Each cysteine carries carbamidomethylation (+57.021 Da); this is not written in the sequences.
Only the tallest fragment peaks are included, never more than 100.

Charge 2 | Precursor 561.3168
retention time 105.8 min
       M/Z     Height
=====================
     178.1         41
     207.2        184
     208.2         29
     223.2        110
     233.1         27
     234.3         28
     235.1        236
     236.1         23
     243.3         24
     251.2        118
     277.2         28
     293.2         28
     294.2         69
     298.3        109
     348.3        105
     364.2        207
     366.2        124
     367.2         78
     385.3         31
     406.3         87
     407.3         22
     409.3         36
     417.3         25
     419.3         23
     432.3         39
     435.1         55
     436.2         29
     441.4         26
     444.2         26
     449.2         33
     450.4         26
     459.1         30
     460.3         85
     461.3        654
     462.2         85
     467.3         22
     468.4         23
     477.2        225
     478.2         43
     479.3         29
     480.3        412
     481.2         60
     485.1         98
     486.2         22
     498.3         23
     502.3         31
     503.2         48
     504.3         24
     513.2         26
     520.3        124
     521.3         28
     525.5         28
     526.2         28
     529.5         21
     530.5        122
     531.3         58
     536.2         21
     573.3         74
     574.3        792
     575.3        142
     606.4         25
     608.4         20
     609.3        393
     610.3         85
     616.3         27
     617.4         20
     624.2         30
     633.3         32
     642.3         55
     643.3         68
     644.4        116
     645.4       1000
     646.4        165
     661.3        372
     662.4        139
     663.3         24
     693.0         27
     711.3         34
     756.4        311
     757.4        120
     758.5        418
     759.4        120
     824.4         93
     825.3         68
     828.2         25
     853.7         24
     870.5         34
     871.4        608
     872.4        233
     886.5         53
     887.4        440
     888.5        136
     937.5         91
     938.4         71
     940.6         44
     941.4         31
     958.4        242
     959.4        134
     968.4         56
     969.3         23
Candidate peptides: {"AYELALYLR[+10.0083]": "very high, 99%"}
Chemical formula: C47[13C]6H82N8[15N]4O14 | Theoretical neutral mass: 1120.6156 Da | Mass error: +3.1 ppm | Intensity explained: 52% | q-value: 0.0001 | Observed mass: 1120.619 Da | Order taken from the database: A1-Y2
Peaks accounted for: a2 (207.2) | b2 (235.1) | y2 (298.3) | b3 (364.2) | y3 (461.3) | y3 M+1 (462.2) | b4 (477.2) | b4 M+1 (478.2) | a5 (520.3) | y4 (574.3) | y4 M+1 (575.3) | b6-H2O (643.3) | y5 (645.4) | y5 M+1 (646.4) | b6 (661.3) | b6 M+1 (662.4) | y6 (758.5) | y6 M+1 (759.4) | b7 (824.4) | y7-NH3 (870.5) | y7 (887.4) | y7 M+1 (888.5) | b8 (937.5)

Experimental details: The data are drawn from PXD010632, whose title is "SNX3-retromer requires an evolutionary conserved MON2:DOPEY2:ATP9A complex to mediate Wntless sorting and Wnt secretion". Source species: Homo sapiens. Recorded for this sample: strain: RPE-1; material: cell lysate; extract: GFP nanotrap immunoprecipitation; silac channels: GFP (light), GFP-SNX3 (medium), GFP-SNX12 (heavy). The protease used was trypsin. Fragmentation was carried out by CID, with LTQ Orbitrap Velos as the instrument. Fragment masses are of low resolution, good to about 0.5 m/z.